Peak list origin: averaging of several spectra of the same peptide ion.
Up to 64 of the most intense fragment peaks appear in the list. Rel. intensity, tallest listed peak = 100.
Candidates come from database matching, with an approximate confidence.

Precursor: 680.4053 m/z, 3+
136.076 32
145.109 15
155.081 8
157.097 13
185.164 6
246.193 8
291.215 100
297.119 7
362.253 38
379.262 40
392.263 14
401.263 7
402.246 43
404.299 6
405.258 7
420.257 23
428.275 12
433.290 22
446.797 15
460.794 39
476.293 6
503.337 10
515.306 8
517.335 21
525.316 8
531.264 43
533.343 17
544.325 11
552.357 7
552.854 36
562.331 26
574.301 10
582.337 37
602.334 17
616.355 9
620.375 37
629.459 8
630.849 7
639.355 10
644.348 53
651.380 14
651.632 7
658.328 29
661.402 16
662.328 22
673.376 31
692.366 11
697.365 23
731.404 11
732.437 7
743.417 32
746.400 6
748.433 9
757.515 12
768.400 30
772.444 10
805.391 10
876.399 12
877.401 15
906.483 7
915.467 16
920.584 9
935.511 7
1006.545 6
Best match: [+144.1021]-K[+144.1021]VIQYLAYVASSHK[+144.1021]
Est. probability: 99%
PTMs: an iTRAQ 4-plex tag on the N-terminus, an iTRAQ 4-plex tag on K1 and an iTRAQ 4-plex tag on K14
Chemical formula: C87[13C]9H155N22[15N]3O23
Bond coverage: 11 of 13
Order not fixed by the main ion series: K1-I3
Interpreted peaks:
imm(Y): 136.076
intact tag: 145.109
y1: 291.215
b4²⁺: 379.262
y2: 428.275
b5²⁺: 460.794
y3: 515.306
b6²⁺: 517.335
b7²⁺: 552.854
y4: 602.334
b3: 629.459
y5: 673.376
y11-NH3²⁺: 697.365
b4: 757.515
y6: 772.444
b5: 920.584
y7: 935.511
y8: 1006.545

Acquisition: Species sampled: Plasmodium falciparum. Fragmentation by HCD.